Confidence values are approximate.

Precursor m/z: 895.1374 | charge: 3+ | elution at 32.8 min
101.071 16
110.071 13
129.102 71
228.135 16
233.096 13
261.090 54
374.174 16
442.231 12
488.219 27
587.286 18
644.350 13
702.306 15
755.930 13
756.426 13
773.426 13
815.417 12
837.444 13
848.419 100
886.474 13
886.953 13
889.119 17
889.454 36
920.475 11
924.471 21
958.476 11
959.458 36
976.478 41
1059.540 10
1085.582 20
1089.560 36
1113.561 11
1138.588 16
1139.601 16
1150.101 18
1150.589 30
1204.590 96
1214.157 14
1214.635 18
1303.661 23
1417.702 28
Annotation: a2 (101.071), y1-H2O (129.102), b15²⁺ (773.426), b16-NH3²⁺ (815.417), y7 (837.444), p-NH3³⁺ (889.454), y8 (924.471), y20²⁺ (1085.582), y10 (1138.588), y10 isotope (1139.601), y21²⁺ (1150.101), y22²⁺ (1214.157)
Sequence: GAQKEAAERFGISTVTISSWMKASK
Confidence in the match: probable, 90%
Bonds covered: 6 of 24 | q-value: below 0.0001 | Protein: Transposase IS3/IS911 family protein (Amuc_0127, B2ULS7) | Measured neutral mass: 2682.390 Da | Residues whose order the peaks leave open: G1-Q3, A6-V15, T16-I17, S19-K25

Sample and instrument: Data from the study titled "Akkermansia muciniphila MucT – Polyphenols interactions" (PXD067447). The biological source of the sample is Akkermansia muciniphila ATCC BAA-835. Sample details: strain: MucT (ATCC BAA-835); material: cells; medium: basal medium; treatment: vehicle control; time: 21 h. Digestion: trypsin. The spectra come from Orbitrap Exploris 480, and fragmentation was by HCD.